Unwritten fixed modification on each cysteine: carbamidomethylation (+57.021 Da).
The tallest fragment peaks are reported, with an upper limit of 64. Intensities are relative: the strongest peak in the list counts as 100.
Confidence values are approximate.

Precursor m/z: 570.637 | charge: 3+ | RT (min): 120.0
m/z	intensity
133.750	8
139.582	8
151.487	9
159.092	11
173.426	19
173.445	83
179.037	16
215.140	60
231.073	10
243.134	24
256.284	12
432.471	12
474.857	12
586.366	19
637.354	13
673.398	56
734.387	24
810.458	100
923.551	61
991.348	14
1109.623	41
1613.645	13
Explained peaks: [(810.458, "y7"), (215.140, "a2"), (673.398, "y6"), (1109.623, "y9"), (243.134, "b2"), (734.387, "y13(2+)"), (586.366, "y5"), (159.092, "W immonium")]
Call: LEGDSVWLHSLLANR, probability 0.90
Share of listed intensity explained: 54%
Protein's organism: Mus musculus
Observed mass: 1708.889 Da
Order not fixed by the main ion series: L1-E2, G3-V6, W7-L8, L11-R15

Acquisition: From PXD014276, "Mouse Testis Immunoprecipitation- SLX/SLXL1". Biological source: Mus musculus. Recorded for this sample: material: testis lysate; treatment: SLX/SLXL1 antibody immunoprecipitation. The proteins were cleaved with trypsin. Which fragmentation method? HCD.